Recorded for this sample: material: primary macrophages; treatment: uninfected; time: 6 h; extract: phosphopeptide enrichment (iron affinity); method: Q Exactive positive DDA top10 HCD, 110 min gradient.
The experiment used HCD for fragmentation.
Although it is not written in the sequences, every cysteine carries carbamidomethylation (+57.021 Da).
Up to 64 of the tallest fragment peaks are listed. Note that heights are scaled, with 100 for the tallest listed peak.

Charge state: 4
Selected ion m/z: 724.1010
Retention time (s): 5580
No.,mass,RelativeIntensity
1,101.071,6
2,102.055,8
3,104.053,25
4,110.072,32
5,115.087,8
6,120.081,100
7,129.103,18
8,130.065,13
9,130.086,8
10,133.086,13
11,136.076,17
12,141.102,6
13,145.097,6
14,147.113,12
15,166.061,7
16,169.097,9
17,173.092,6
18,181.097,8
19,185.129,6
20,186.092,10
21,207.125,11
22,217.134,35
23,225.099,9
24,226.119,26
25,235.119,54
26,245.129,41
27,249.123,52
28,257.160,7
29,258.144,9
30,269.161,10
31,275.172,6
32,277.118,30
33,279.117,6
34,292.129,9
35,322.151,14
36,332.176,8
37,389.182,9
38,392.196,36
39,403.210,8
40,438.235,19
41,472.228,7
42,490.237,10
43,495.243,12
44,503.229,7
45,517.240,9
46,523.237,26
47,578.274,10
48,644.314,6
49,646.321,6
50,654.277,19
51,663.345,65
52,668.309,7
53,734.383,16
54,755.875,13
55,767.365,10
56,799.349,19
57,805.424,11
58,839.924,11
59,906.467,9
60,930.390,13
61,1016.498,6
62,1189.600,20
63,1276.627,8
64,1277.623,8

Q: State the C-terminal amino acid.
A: Lysine, K.

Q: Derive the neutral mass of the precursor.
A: With 1.00728 as the proton mass, (m/z − 1.00728) × 4 = 2892.375 Da.

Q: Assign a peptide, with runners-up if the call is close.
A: FEPFFMMIATPAPHSPWTAAPQYQK - secure, 99%

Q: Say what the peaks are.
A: F immonium = 120.081, y5 = 663.345, int. PH = 235.119, a2 = 249.123, int. PF = 245.129, int. PFF = 392.196, int. PF-CO = 217.134, H immonium = 110.072, b2 = 277.118, int. PFFM = 523.237, int. PQ = 226.119, M immonium = 104.053, y10 = 1189.600, int. PFFMM = 654.277, y3 = 438.235, b6 = 799.349, y1-H2O = 129.103, Y immonium = 136.076, y6 = 734.383, int. PHS = 322.151, b7 = 930.390, y13(2+) = 755.875, y1 = 147.113, y15(2+) = 839.924, int. PH-CO = 207.125, y7 = 805.424, int. PFFMMI = 767.365, int. PAPHS = 490.237, y2-NH3 = 258.144, int. QY = 292.129, y8 = 906.467, int. PQY = 389.182, int. PQYQ = 517.240, int. HS = 225.099, int. PA = 169.097, y5(2+) = 332.176, y11 iso1 = 1277.623, E immonium = 102.055, y7(2+) = 403.210, y11 = 1276.627, y1-NH3 = 130.086, b5 = 668.309, y2-H2O = 257.160, b4-H2O = 503.229, int. AT = 173.092, y5-NH3 = 646.321, int. FM = 279.117, Q immonium = 101.071, int. PA-CO = 141.102, int. IA = 185.129, int. AT-CO = 145.097, y2 = 275.172

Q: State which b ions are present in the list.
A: b2, b5, b6 and b7.

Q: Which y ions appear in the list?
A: y1, y2, y3, y5, y6, y7, y8, y10, y11, y13 and y15.

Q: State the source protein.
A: N-acetylglucosamine-6-sulfatase (GNS, P15586), residues 222 to 246.